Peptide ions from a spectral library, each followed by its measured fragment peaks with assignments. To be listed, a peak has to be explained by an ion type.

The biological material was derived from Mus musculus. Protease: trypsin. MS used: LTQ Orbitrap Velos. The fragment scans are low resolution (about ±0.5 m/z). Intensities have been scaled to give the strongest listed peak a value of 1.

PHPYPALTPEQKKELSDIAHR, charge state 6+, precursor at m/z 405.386
    166.91	0.203 = b3++
    175.06	0.111 = y1
    248.25	0.215 = b4++
    332.29	0.245 = b3 or b6++
    439.56	0.281 = b8++
    495.30	0.594 = b4
    517.89	1.000 = y13+++
    663.42	0.104 = b6
Assignment confidence: secure, 99%